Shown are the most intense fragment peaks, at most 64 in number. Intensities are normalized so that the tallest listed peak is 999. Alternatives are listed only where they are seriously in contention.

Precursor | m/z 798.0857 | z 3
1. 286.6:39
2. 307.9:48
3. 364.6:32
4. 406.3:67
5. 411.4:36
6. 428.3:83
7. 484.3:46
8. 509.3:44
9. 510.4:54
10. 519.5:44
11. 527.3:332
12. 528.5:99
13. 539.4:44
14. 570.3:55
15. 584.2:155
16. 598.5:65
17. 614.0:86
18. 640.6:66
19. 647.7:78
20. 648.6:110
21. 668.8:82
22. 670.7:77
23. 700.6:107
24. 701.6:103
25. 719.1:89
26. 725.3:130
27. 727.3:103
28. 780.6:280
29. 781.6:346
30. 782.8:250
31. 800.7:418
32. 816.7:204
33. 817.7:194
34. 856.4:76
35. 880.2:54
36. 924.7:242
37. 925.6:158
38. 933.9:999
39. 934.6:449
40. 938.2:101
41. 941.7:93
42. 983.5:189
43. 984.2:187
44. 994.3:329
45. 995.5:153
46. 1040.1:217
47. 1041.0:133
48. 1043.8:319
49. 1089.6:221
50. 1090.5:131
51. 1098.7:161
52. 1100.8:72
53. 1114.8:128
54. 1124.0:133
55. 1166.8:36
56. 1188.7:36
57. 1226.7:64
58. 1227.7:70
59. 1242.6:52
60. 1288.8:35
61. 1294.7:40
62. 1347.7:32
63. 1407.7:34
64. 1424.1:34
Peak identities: 428.3 = b4+ | 509.3 = b5-H2O+ | 510.4 = b5-NH3+ | 527.3 = b5+ or b10++ | 584.2 = b11++ | 614.0 = y10++ | 670.7 = y11++ | 727.3 = b14++ | 782.8 = b15-H2O++ or b15-NH3++ | 924.7 = y16-H2O++ | 933.9 = y16++ | 983.5 = y17++ | 994.3 = b18++ | 1043.8 = b19++ | 1089.6 = y19++ | 1098.7 = y9+ | 1114.8 = b20-H2O++ | 1124.0 = b20++ | 1166.8 = b11+ | 1226.7 = y10+ | 1294.7 = b12+
Sequences that fit:
1. SQVLVPSKDVLQGTEEYLVC(+57.02)K (99%)
Explained intensity: 45% | Precursor neutral mass: 2391.235 Da | Cleavage: one end was not made by the enzyme | Order taken from the database: S1-Q2, V3-L4, P6-V10, G13-T14, E15-L18

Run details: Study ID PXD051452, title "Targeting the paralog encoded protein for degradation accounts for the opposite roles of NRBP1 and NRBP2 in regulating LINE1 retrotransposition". The biological source of the sample is Homo sapiens. For digestion, trypsin was used. MS2 resolution: low (0.5 m/z tolerance).